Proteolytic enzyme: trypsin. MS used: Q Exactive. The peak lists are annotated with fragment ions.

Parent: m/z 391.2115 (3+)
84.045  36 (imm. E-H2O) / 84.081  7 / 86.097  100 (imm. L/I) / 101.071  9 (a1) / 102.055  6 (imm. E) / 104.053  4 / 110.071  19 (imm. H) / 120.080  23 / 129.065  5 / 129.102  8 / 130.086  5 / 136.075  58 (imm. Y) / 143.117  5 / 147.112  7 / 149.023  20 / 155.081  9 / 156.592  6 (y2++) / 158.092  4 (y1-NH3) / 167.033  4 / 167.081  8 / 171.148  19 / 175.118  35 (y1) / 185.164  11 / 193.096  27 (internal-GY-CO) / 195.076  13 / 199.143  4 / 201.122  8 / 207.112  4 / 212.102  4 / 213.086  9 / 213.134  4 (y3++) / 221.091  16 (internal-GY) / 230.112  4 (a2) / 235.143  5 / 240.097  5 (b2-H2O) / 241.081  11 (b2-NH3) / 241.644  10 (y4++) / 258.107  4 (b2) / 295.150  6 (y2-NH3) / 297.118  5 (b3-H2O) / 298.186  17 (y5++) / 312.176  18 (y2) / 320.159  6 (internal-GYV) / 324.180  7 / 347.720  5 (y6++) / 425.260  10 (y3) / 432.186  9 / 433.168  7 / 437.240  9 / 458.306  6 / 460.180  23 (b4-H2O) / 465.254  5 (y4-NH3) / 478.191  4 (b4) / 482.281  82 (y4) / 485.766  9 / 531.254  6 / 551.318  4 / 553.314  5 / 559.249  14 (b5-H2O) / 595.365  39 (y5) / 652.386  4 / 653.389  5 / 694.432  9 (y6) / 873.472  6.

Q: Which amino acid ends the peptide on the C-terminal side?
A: Arginine, written R.

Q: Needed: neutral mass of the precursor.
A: 1170.613 Da, obtained as 3 × (m/z − 1.00728).

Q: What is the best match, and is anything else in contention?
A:
- QEGYVLGLHR	0.99